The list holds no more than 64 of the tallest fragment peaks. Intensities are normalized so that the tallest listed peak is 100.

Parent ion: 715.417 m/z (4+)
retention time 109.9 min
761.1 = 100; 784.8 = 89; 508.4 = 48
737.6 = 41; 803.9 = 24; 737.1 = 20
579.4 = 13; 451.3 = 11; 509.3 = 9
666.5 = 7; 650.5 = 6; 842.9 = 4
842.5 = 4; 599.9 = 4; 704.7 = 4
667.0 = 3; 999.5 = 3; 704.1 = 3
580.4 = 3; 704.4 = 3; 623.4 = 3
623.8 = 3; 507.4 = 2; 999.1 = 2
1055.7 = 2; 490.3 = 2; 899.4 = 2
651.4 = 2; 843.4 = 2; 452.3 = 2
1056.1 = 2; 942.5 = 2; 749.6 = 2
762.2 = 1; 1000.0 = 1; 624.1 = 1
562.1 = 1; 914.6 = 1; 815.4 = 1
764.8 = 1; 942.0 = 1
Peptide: [TMTpro]-RSPDVPIEETVGVLAELVAAGK[TMTpro]
Posterior probability: 90%
Alternatives: none close
Modified residues: a TMTpro tag on the N-terminus and a TMTpro tag on K22; Monoisotopic mass: 2857.6410 Da; Explained intensity: 25%; Protein's organism: Streptomyces formicae; Observed mass: 2857.639 Da; Residues whose order the peaks leave open: R1-E8, E9-V11, G12-E16, L17-V18
Annotation:
451.3 → y1
508.4 → y2
579.4 → y3
650.5 → y4
666.5 → y11^2
599.9 → b8^2
999.1 → b16^2
452.3 → y1 13C
509.3 → y2 13C
580.4 → y3 13C
651.4 → y4 13C

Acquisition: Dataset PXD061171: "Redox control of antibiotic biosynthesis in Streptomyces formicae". Sampled organism(s): Streptomyces formicae. Sample details: material: whole-cell biomass; medium: SFM agar; time: 5 days growth. Enzyme used for proteolysis: trypsin. Instrument and fragmentation method: Orbitrap Eclipse, CID. Fragment masses are of low resolution, good to about 0.5 m/z.